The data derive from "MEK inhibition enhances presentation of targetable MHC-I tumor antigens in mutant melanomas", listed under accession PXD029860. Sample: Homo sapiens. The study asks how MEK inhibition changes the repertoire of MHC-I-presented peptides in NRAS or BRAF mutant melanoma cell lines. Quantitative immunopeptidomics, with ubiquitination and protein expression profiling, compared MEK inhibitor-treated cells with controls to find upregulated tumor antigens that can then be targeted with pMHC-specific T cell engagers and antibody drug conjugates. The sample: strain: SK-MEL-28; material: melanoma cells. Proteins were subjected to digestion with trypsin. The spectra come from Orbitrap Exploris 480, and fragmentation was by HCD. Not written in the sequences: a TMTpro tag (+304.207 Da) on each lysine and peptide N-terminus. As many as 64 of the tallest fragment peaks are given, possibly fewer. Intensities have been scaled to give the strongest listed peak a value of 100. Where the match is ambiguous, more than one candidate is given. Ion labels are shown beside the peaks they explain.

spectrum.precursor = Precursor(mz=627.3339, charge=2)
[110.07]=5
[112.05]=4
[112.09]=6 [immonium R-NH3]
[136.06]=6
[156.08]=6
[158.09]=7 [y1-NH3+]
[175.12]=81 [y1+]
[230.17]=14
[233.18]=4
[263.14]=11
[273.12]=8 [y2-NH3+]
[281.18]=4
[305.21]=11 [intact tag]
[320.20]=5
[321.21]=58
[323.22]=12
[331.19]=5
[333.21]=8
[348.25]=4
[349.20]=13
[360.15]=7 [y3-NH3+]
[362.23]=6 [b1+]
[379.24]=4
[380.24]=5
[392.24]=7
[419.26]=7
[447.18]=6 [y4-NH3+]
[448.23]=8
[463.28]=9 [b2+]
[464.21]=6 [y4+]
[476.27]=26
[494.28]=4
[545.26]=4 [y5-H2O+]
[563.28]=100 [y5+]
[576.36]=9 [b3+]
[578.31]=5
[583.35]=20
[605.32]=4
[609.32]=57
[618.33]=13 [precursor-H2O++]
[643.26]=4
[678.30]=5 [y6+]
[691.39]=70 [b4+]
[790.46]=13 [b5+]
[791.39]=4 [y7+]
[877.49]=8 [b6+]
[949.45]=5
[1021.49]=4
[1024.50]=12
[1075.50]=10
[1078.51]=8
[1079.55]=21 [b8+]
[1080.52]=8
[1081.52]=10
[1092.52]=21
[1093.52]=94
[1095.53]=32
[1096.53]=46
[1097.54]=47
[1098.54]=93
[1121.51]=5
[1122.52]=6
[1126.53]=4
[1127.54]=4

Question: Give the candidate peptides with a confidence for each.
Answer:
  GTIDVSSDR	confident

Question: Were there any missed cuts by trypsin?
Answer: It has none.

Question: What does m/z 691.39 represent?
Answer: mz=691.39; ion=b4+; description=the first 4 residues (GTID), charge 1+

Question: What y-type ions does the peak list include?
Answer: y1, y4, y5, y6 and y7.